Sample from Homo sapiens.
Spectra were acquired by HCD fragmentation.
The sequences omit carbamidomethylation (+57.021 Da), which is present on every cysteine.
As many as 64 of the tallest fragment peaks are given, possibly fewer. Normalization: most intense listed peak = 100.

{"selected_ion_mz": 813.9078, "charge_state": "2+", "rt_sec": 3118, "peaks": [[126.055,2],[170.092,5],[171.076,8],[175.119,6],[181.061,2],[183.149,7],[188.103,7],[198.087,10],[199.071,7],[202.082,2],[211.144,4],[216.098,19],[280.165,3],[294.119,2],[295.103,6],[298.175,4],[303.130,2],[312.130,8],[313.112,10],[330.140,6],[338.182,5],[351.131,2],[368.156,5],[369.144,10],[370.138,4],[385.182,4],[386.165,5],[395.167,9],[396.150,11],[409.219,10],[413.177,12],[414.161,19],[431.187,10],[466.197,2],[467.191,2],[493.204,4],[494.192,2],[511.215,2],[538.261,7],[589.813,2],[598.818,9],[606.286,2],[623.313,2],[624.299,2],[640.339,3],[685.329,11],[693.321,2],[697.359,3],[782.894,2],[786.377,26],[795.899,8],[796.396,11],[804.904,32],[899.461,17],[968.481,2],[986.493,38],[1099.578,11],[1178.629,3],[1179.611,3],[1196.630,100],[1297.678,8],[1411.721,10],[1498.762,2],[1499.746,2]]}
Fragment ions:
1196.630 y10
986.493 y8
804.904 p-H2O++
786.377 y6
414.161 b4-NH3
216.098 b2
899.461 y7
413.177 b4-H2O
1099.578 y9
685.329 y5
409.219 y3
198.087 b2-H2O
1411.721 y12
431.187 b4
313.112 b3-NH3
598.818 y10++
1297.678 y11
312.130 b3-H2O
183.149 int(PL-CO)
199.071 b2-NH3
538.261 y4
188.103 a2
175.119 y1
330.140 b3
338.182 y2
298.175 int(PLS)
211.144 int(PL)
280.165 int(PLS-H2O)
697.359 y12-H2O++
1179.611 y10-NH3
1178.629 y10-H2O
640.339 y11-H2O++
589.813 y10-H2O++
624.299 b6-NH3
511.215 b5-NH3
623.313 b6-H2O
1498.762 y13
968.481 y8-H2O
202.082 int(SN)
303.130 int(SNT)
Suggested sequence: QSNTPLSLTFEAYR
Confidence: 0.99
Share of listed intensity explained: 80%
Backbone bonds with an ion: 13 of 13
Protein's organism: Homo sapiens
Observed mass: 1625.801 Da